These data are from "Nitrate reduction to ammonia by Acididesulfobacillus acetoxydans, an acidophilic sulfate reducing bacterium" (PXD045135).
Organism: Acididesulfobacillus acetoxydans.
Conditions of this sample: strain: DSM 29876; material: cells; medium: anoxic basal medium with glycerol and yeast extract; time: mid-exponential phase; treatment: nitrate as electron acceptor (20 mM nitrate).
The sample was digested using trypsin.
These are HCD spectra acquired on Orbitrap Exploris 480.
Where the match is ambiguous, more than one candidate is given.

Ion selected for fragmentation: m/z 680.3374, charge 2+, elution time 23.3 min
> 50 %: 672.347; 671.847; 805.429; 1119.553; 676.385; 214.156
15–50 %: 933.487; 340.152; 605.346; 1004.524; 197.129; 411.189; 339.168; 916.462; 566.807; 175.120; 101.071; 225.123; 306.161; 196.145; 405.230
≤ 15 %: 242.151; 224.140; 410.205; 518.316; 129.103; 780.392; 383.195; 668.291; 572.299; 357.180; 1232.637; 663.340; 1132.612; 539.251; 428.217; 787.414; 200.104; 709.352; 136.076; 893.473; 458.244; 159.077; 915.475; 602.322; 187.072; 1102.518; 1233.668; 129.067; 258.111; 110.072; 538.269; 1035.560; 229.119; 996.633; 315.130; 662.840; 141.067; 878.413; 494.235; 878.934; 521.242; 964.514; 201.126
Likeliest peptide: (pyro)-QLDAQEASLVM(ox)R
Confidence: 0.90
Modified residues: cyclisation to pyroglutamate on the N-terminus and oxidation on M11; Elemental formula: C56H94N16O21S; Calculated mass: 1358.6500 Da; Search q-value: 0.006; Protein: Recombinase (DEACI_1833, A0A8S0X4Y4); Location: 28-39; Stretches of unproven order: Q1-L2, A7-M11
Identified fragments: 101.071: immonium Q | 175.120: y1 | 197.129: a2 | 225.123: b2 | 340.152: b3 | 383.195: a4 | 411.189: b4 | 521.242: b5-H2O | 539.251: b5 | 668.291: b6